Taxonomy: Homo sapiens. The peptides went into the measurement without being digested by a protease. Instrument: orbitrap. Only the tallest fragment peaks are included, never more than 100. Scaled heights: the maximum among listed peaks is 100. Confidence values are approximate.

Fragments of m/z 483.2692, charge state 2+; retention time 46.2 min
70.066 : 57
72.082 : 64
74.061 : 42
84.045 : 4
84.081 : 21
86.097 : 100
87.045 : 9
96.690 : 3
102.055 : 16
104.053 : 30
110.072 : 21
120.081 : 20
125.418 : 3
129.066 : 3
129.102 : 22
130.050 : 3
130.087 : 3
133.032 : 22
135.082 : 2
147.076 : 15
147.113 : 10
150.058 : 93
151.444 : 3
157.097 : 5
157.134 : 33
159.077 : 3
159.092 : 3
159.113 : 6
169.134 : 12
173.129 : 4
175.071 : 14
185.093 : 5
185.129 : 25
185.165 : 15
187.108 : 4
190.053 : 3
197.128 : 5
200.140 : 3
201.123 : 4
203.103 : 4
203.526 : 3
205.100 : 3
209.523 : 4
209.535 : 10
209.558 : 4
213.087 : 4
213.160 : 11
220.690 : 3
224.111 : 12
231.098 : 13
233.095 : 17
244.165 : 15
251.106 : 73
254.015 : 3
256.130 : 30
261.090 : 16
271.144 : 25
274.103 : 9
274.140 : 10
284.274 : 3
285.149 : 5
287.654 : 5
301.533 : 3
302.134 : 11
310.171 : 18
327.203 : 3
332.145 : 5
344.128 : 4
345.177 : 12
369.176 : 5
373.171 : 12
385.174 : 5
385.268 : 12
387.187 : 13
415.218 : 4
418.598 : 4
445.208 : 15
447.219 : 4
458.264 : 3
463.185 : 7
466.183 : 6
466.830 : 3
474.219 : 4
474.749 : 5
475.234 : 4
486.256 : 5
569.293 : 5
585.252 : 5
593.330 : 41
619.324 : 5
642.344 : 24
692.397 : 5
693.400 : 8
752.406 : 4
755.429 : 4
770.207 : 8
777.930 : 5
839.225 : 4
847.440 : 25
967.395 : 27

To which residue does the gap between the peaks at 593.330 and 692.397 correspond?
The gap is 99.067, which matches valine (V), residue mass 99.068.

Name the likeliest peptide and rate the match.
SSVVPSVYK
Reliability: 0.98

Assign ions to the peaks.
P immonium = 70.066; V immonium = 72.082; K-NH3 immonium = 84.081; y1-H2O = 129.102; y1-NH3 = 130.087; a2 = 147.076; y1 = 147.113; b2 = 175.071; b3-H2O = 256.130; b3 = 274.140; y5 = 593.330; y6 = 692.397

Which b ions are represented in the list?
b2 and b3.